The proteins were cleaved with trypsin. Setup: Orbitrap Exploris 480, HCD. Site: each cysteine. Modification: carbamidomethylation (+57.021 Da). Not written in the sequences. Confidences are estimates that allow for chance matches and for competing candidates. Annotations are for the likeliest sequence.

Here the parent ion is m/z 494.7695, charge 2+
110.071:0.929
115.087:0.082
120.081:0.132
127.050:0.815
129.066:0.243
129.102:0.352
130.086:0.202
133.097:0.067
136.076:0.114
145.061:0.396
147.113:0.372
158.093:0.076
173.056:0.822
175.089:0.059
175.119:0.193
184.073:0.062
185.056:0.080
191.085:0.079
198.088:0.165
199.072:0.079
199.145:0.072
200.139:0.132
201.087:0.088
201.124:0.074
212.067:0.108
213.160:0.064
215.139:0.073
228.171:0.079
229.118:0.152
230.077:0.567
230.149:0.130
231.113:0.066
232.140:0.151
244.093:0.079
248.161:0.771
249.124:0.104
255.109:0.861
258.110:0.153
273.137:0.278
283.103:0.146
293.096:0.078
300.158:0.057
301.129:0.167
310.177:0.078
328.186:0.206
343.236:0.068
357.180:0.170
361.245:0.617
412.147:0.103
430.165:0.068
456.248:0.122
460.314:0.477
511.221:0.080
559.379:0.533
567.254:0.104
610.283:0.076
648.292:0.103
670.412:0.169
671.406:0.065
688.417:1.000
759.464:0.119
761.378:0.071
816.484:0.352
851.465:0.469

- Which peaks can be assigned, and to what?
  b2 = 173.056 | y2 = 248.161 | y3 = 361.245 | b3 = 230.077 | y5 = 559.379 | y4 = 460.314 | a2 = 145.061 | y1 = 147.113 | y1-H2O = 129.102 | y8 = 816.484 | internal GA = 129.066 | internal EVV = 328.186 | y1-NH3 = 130.086 | internal GAEV = 357.180 | y6-H2O = 670.412 | internal GAE = 258.110 | internal EV = 229.118 | b4-H2O = 283.103 | y2-H2O = 230.149 | y7 = 759.464 | b3-H2O = 212.067 | b5-H2O = 412.147 | internal AE = 201.087 | b6-H2O = 511.221 | internal DGA = 244.093 | internal EVV-H2O = 310.177 | b7-H2O = 610.283 | internal EV-CO = 201.124 | internal LT = 215.139 | internal VV = 199.145 | y3-H2O = 343.236 | internal VL = 213.160 | internal AEV = 300.158

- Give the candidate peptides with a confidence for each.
  1. GDGAEVVLTK 99%

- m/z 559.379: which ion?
  m/z 559.379 is y5: the last 5 residues (VVLTK), charge 1+.